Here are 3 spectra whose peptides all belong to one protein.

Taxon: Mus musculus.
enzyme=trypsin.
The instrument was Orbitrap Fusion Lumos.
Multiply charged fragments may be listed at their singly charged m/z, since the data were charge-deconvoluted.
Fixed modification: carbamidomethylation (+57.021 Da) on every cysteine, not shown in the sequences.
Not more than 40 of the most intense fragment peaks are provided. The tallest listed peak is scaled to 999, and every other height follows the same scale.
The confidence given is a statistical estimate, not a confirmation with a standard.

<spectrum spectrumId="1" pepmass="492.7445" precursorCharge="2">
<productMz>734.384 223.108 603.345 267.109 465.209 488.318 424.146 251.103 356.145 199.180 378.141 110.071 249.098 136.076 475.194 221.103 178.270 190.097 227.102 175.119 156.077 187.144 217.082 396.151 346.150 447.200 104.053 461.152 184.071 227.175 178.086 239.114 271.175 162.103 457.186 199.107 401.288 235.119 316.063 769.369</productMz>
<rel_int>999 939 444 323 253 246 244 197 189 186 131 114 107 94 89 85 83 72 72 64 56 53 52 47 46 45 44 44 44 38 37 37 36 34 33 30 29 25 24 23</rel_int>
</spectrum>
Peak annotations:
734.384	y6
223.108	a2
603.345	y5
488.318	y4
251.103	b2
199.180	LL-CO internal
136.076	immonium Y
175.119	y1
104.053	immonium M
227.175	LL internal
271.175	y2-NH3
401.288	y3
Leading candidate: SYMDSLLR
Est. probability: 0.99

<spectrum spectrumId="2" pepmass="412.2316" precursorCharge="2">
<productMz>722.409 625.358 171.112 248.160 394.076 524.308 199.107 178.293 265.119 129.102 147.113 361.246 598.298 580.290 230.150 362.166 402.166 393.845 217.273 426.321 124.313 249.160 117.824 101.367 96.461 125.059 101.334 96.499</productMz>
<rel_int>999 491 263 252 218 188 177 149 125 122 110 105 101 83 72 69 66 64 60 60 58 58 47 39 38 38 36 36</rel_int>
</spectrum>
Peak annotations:
722.409	y6
625.358	y5
171.112	a2
248.160	y2
524.308	y4
199.107	b2
265.119	TY internal
129.102	y1-H2O
147.113	y1
361.246	y3
230.150	y2-H2O
Leading candidate: TPTYITK
Est. probability: 0.99

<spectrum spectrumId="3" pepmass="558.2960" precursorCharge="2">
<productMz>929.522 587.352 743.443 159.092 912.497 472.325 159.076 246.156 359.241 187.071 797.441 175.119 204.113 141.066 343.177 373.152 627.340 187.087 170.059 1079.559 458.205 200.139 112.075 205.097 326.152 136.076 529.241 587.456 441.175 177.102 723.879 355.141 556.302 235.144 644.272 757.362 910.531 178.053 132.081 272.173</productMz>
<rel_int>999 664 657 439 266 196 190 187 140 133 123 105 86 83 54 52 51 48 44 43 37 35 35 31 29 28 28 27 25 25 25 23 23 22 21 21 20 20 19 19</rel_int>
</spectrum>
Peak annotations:
929.522	y7
587.352	y5
743.443	y6
159.092	immonium W
912.497	y7-NH3
472.325	y4
159.076	a2
246.156	y2
359.241	y3
187.071	b2
175.119	y1
343.177	WK(+27.99) internal
373.152	b3
458.205	WK(+27.99)D internal
529.241	b4
355.141	b3-H2O
644.272	b5
Leading candidate: GEWK(+27.99)DLIAR
Est. probability: 0.90

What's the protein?
Sentrin-specific protease 8 (Senp8, Q9D2Z4).

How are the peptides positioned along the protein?
SYMDSLLR (7-14), TPTYITK (191-197), GEWKDLIAR (200-208).

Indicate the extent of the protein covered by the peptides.
Of the 221 residues in the protein, the peptides cover 24, or 11%.